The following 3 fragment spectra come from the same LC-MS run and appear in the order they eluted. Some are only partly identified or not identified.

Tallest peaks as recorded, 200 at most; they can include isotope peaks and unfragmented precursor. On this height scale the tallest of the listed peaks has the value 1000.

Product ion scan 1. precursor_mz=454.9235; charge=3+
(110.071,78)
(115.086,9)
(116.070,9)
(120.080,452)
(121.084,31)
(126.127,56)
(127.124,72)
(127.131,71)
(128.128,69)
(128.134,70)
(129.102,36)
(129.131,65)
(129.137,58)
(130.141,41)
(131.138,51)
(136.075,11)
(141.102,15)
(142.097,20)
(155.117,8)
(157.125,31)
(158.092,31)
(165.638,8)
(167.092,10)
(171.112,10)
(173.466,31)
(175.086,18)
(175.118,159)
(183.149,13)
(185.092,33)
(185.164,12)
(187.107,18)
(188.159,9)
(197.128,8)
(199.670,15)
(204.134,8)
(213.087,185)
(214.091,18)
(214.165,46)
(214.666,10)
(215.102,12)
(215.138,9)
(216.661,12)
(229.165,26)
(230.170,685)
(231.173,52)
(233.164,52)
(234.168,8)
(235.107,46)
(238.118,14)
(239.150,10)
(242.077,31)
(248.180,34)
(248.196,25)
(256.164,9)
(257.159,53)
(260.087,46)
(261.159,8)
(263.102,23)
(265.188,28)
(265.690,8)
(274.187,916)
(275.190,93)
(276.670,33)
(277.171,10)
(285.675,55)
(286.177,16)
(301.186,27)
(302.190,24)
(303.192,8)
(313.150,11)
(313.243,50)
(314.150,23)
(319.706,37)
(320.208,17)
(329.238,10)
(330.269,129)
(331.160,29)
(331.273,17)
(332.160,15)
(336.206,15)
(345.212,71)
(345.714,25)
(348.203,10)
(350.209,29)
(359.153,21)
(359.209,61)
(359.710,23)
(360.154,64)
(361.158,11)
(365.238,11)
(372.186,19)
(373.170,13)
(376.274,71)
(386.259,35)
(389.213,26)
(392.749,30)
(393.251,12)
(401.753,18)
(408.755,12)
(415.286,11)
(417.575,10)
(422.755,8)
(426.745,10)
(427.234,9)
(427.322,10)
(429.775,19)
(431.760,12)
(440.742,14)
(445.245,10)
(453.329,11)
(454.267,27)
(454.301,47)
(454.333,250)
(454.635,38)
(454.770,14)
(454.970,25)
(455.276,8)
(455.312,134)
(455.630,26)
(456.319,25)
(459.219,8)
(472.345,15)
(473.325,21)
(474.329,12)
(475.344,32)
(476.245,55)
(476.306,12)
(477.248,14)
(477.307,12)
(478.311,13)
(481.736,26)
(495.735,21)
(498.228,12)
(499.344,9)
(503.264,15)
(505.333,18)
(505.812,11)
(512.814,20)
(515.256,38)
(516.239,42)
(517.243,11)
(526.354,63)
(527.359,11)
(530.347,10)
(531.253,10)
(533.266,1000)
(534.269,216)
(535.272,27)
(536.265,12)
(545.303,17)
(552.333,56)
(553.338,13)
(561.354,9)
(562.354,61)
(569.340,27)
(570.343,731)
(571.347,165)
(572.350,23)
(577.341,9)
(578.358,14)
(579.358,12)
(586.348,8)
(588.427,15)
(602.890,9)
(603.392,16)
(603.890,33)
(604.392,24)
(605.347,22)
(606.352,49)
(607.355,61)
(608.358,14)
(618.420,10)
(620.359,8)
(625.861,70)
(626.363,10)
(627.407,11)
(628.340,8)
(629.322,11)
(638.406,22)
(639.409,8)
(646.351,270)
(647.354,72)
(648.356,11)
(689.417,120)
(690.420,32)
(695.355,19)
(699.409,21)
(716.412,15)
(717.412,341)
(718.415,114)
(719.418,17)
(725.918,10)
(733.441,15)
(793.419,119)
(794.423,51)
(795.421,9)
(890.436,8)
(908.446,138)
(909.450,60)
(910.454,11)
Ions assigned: 175.118 -> y1 +R | 274.187 -> y2 +V | 389.213 -> y3 +D | 476.245 -> y4 +S | 533.266 -> y5 +G | 646.351 -> y6 +I | 793.419 -> y7 +F | 908.446 -> y8 +D | 570.343 -> b3 +K(tmt)PD | 285.675 -> b3(2+) | 717.412 -> b4 +F | 359.209 -> b4(2+) | 158.092 -> y1-NH3 | 257.159 -> y2-NH3 | 372.186 -> y3-NH3 | 459.219 -> y4-NH3 | 515.256 -> y5-H2O | 516.239 -> y5-NH3 | 628.340 -> y6-H2O | 629.322 -> y6-NH3 | 890.436 -> y8-H2O | 552.333 -> b3-H2O | 276.670 -> b3-H2O(2+) | 330.269 -> a1 | 427.322 -> a2 | 689.417 -> a4 | 171.112 -> int. IG | 185.092 -> int. PD-CO | 187.107 -> int. DV-CO | 213.087 -> int. PD | 215.102 -> int. DV | 233.164 -> int. FI-CO | 235.107 -> int. DF-CO | 242.077 -> int. GSD-H2O | 260.087 -> int. GSD | 261.159 -> int. FI | 263.102 -> int. DF | 359.153 -> int. GSDV | 360.154 -> int. PDF | 373.170 -> int. IGSD | 120.080 -> imm F | 230.170 -> cleaved tag | 126.127 -> reporter ion | 127.124 -> reporter ion | 127.131 -> reporter ion | 128.128 -> reporter ion | 128.134 -> reporter ion | 129.131 -> reporter ion | 129.137 -> reporter ion | 130.141 -> reporter ion | 131.138 -> reporter ion | 121.084 -> imm F iso1 | 214.091 -> int. PD iso1 | 231.173 -> cleaved tag iso1 | 234.168 -> int. FI-CO iso1 | 275.190 -> y2 iso1 | 277.171 -> b3-H2O(2+) iso1 | 286.177 -> b3(2+) iso1 | 331.273 -> a1 iso1 | 359.710 -> b4(2+) iso1 | 361.158 -> int. PDF iso1 | 477.248 -> y4 iso1 | 517.243 -> y5-NH3 iso1 | 534.269 -> y5 iso1 | 535.272 -> y5 iso2 | 553.338 -> b3-H2O iso1 | 571.347 -> b3 iso1 | 572.350 -> b3 iso2 | 647.354 -> y6 iso1 | 648.356 -> y6 iso2 | 690.420 -> a4 iso1 | 718.415 -> b4 iso1 | 719.418 -> b4 iso2 | 794.423 -> y7 iso1 | 795.421 -> y7 iso2 | 909.450 -> y8 iso1 | 910.454 -> y8 iso2
ID: K(tmt)PDFIGSDVR
Conf.: almost certain, 98%
Precursor error: -1.4 ppm

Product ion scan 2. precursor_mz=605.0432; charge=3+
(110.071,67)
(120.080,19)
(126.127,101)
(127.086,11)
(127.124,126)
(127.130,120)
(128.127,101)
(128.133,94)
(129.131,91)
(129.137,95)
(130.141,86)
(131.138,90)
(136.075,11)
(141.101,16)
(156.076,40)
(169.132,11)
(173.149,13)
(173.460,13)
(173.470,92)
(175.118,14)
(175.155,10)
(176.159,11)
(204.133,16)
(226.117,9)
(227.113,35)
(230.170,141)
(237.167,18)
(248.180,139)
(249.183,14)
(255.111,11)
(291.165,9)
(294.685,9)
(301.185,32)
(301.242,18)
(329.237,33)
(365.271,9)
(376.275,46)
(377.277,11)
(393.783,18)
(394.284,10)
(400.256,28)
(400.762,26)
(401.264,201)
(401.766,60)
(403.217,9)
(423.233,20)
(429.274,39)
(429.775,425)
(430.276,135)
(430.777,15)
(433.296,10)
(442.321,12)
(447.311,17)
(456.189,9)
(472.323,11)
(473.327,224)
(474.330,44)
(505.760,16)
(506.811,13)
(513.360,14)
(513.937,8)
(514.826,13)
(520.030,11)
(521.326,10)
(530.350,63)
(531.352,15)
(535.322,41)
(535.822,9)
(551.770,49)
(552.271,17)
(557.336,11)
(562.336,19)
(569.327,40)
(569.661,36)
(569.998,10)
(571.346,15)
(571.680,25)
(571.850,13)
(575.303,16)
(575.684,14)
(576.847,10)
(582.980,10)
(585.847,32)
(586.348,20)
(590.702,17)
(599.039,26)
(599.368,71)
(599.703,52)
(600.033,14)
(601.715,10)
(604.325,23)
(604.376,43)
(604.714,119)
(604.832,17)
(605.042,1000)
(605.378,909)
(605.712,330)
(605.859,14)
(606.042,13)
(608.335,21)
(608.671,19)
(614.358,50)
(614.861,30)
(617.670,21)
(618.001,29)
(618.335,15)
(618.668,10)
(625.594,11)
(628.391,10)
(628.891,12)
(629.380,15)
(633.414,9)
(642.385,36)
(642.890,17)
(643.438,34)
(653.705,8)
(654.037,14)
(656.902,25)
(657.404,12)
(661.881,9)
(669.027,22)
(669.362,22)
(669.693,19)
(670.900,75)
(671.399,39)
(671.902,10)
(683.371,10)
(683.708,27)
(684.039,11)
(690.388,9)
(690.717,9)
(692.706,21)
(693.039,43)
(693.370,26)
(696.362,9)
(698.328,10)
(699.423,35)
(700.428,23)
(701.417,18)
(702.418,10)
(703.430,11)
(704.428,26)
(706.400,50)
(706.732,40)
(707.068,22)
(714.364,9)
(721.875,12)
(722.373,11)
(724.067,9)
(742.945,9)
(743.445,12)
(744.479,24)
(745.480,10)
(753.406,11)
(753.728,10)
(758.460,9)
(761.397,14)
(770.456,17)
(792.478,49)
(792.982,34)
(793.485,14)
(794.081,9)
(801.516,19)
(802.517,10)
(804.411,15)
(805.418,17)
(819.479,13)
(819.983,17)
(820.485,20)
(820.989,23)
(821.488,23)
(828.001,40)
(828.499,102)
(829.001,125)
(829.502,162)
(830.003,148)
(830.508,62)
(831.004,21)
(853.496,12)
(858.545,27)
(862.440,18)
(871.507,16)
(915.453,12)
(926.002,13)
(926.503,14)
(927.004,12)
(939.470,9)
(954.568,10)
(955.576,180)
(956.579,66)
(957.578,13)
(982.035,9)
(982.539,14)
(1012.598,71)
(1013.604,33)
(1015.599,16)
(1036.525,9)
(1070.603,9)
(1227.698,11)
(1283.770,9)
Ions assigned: 376.275 -> y1 +K(tmt) | 473.327 -> y2 +P | 237.167 -> y2(2+) | 643.438 -> y4 +GL | 744.479 -> y5 +T | 955.576 -> y7 +PN | 742.945 -> y9(2+) +K(tmt)D(cam) | 329.237 -> b1 +(tmt)-V | 858.545 -> b3 +K(tmt)D(cam) | 429.775 -> b3(2+) | 535.322 -> b5(2+) +PN | 585.847 -> b6(2+) +T | 1227.698 -> b7 +G | 614.358 -> b7(2+) | 670.900 -> b8(2+) +L | 576.847 -> b6-H2O(2+) | 301.242 -> a1 | 599.039 -> precursor-H2O(3+) | 599.368 -> precursor-NH3(3+) | 605.042 -> precursor(3+) | 230.170 -> cleaved tag | 126.127 -> reporter ion | 127.124 -> reporter ion | 127.130 -> reporter ion | 128.127 -> reporter ion | 128.133 -> reporter ion | 129.131 -> reporter ion | 129.137 -> reporter ion | 130.141 -> reporter ion | 131.138 -> reporter ion | 377.277 -> y1 iso1 | 430.276 -> b3(2+) iso1 | 430.777 -> b3(2+) iso2 | 474.330 -> y2 iso1 | 535.822 -> b5(2+) iso1 | 586.348 -> b6(2+) iso1 | 599.703 -> precursor-NH3(3+) iso1 | 600.033 -> precursor-NH3(3+) iso2 | 605.378 -> precursor(3+) iso1 | 605.712 -> precursor(3+) iso2 | 606.042 -> precursor(3+) iso3 | 614.861 -> b7(2+) iso1 | 671.399 -> b8(2+) iso1 | 671.902 -> b8(2+) iso2 | 743.445 -> y9(2+) iso1 | 745.480 -> y5 iso1 | 956.579 -> y7 iso1 | 957.578 -> y7 iso2
ID: (tmt)-VK(tmt)D(cam)PNTGLPK(tmt)
Conf.: more likely than not, 70%

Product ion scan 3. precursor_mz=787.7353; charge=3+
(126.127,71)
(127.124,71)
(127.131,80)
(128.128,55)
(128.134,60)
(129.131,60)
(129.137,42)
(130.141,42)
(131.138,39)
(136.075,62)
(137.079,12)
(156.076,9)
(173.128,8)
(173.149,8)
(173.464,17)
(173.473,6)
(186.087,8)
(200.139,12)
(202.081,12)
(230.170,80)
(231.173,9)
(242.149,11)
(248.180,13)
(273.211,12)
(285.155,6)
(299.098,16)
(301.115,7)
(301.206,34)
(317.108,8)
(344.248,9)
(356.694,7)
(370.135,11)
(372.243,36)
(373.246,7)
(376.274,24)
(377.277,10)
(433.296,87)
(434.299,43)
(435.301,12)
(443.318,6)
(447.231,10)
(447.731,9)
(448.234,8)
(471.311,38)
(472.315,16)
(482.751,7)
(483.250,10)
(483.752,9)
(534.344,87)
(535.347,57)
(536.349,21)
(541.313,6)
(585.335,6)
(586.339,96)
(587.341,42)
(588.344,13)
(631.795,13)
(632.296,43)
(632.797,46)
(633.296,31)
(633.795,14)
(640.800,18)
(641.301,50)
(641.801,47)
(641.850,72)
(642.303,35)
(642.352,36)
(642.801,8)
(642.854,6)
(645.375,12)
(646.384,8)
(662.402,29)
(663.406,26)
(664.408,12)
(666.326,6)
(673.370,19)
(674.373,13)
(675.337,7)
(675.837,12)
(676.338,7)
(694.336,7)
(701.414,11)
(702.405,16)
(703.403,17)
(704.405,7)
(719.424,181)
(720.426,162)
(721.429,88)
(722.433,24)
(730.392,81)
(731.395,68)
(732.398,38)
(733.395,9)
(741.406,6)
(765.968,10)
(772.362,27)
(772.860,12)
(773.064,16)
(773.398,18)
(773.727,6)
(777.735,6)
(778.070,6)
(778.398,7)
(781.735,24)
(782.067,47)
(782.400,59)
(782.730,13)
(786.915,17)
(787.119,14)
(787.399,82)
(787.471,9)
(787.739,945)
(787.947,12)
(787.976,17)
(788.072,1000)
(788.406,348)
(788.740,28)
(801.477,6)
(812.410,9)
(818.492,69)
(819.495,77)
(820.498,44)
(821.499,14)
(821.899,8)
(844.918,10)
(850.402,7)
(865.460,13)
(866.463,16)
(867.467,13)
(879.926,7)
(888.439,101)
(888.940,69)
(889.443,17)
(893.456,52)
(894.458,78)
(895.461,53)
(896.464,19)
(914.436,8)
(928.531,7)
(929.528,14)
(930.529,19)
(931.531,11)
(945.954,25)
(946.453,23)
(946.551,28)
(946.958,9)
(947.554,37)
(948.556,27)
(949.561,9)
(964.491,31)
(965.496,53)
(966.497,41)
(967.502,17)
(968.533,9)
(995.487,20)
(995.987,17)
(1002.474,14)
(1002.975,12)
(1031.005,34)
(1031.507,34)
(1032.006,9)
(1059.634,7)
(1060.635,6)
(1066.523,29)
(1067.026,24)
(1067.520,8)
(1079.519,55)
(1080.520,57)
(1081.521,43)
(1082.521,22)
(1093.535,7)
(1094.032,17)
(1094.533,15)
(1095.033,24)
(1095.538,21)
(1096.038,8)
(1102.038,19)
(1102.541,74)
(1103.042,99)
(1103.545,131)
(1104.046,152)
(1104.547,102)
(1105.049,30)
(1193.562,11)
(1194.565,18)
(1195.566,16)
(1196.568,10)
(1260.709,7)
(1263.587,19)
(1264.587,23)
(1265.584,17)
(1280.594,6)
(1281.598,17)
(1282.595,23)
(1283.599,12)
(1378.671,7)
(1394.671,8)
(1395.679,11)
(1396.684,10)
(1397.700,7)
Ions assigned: nothing assigned
ID: not identified

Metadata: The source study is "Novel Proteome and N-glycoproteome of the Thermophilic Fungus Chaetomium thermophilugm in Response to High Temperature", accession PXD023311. The specimen is from Thermochaetoides thermophila. Recorded for this sample: strain: CGMCC 3.17990; material: mycelium; medium: CCM medium; time: 3 days growth; temperature: 30, 50 and 55 °C mixed in one TMT set; fraction: 14. Digest: trypsin. Instrument: Q Exactive Plus (fragmentation by HCD).